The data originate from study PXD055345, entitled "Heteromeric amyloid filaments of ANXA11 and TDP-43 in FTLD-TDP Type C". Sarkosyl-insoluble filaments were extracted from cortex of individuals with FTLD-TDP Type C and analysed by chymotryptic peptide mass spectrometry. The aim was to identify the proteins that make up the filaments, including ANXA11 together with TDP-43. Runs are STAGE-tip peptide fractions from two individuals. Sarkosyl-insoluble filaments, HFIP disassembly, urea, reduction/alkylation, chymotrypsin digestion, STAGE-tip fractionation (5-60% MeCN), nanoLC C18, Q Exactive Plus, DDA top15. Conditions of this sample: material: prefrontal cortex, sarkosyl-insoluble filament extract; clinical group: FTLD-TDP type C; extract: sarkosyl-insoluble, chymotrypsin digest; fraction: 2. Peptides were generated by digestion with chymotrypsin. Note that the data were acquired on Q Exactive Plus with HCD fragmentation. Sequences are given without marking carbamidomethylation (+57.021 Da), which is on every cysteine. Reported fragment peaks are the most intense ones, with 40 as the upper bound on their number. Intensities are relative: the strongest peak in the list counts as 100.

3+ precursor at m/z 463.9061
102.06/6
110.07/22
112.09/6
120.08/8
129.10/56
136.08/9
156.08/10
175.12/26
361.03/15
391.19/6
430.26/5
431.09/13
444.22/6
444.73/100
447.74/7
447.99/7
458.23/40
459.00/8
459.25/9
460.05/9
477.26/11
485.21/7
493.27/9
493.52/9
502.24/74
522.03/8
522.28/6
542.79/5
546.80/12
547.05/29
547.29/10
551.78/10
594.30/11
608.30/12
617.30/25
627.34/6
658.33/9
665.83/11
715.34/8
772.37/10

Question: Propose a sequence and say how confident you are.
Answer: RMVDVGGQRSER (prob. 0.99)

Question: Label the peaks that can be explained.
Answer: imm(E) 102.06, imm(R-NH3) 112.09, y1+ 175.12, y3+ 391.19, y8++ 444.73, precursor-NH3+++ 458.23, b4-NH3+ 485.21, b4+ 502.24, y4+ 547.29, y10++ 551.78, b11++ 608.30, y11++ 617.30, b6+ 658.33, b7+ 715.34, y7-NH3+ 772.37

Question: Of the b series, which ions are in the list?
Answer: b4, b6, b7 and b11.